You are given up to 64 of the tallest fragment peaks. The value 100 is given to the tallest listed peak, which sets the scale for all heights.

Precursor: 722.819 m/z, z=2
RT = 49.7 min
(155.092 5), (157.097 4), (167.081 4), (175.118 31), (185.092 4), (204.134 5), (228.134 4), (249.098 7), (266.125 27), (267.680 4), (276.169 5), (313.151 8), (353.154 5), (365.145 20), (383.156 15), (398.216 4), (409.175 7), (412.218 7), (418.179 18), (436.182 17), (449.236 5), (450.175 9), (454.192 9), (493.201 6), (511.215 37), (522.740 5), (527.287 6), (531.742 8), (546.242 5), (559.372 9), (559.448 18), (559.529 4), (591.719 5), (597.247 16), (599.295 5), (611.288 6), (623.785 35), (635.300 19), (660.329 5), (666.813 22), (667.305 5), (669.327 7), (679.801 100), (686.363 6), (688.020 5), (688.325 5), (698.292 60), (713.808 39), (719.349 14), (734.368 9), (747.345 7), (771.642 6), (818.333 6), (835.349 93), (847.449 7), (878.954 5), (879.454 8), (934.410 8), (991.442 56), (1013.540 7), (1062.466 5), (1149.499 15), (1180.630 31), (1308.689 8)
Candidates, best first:
1. (-17.03)-QSPSAGVHTFC(+57.02)DR [confident]
Modifications: cyclisation to pyroglutamate on the N-terminus and carbamidomethylation on C11 | Molecular formula: C60H89N19O21S | Monoisotopic mass: 1443.6201 Da | Backbone bonds with an ion: 11 of 12 | From protein: WD and tetratricopeptide repeats protein 1 (WDTC1, Q8N5D0) | Residues: 226-238
Assigned peaks: 157.097 internal-GV, 167.081 internal-SP-H2O, 175.118 y1, 185.092 internal-SP, 228.134 internal-AGV, 313.151 internal-PSAG, 365.145 b4-H2O, 383.156 b4, 409.175 y6-H2O 2+, 412.218 internal-PSAGV, 418.179 y6 2+, 436.182 b5-H2O, 450.175 y3, 454.192 b5, 493.201 b6-H2O, 511.215 b6, 522.740 y9-H2O 2+, 531.742 y9 2+, 597.247 y4, 623.785 y11 2+, 667.305 y12 2+, 698.292 y5, 713.808 precursor-H2O 2+, 719.349 a8, 747.345 b8, 818.333 y6-NH3, 835.349 y6, 934.410 y7, 991.442 y8, 1062.466 y9, 1149.499 y10

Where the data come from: The sample was sourced from Homo sapiens. Sample conditions: strain: NB4; material: cells; medium: RPMI-1640; method: label-free nanoLC-MS/MS, Q Exactive, Top10 HCD. Digest: trypsin. Ions fragmented via HCD.